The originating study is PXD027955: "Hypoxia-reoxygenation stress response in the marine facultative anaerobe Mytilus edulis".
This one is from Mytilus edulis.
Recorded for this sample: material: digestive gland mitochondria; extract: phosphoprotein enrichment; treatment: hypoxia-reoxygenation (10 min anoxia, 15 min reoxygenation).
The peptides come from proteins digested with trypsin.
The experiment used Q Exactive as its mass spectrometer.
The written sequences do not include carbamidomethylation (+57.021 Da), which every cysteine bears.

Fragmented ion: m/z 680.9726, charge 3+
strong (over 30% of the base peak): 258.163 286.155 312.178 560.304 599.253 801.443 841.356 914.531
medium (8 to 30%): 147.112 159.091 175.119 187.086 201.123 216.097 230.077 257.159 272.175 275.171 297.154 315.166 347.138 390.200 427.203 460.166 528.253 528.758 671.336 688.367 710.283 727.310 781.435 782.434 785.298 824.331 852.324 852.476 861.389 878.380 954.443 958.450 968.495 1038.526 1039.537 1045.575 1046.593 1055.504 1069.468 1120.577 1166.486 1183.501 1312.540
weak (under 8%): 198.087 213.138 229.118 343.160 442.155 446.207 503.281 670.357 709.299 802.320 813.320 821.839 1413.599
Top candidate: VWLDNTENDLNQGDDHR [0.99]
Molecular formula: C84H125N27O33
Monoisotopic mass: 2039.8933 Da
Mass error: +1.3 ppm
Backbone bonds with an ion: 13 of 16
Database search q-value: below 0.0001
Source protein: ILK (MEDL_63016, A0A8S3V1Y2)
Observed mass: 2039.896 Da
Order not shown by the fragments: V1-W2, D4-N5, G13-D14
What each peak is: 159.091 = W immonium | 175.119 = y1 | 198.087 = int. NT-18 | 201.123 = int. LD-28 | 216.097 = int. NT | 229.118 = int. LD | 230.077 = int. DN | 258.163 = a2 | 286.155 = b2 | 312.178 = y2 | 343.160 = int. LDN | 427.203 = y3 | 460.166 = int. DNTE | 599.253 = y5 | 709.299 = y6-18 | 710.283 = y6-17 | 727.310 = y6 | 813.320 = y14-17(2+) | 821.839 = y14(2+) | 824.331 = y7-17 | 841.356 = y7 | 878.380 = y15(2+) | 954.443 = y8 | 1069.468 = y9 | 1166.486 = y10-17 | 1183.501 = y10 | 1312.540 = y11 | 1413.599 = y12
Apparently also in the isolation window: VSQMIIQGLDQK [z=2] - 147.112 = y1 | 275.171 = y2 | 315.166 = b3 | 390.200 = y3 | 446.207 = b4 | 503.281 = y4 | 560.304 = y5 | 688.367 = y6 | 801.443 = y7 | 914.531 = y8 | 1045.575 = y9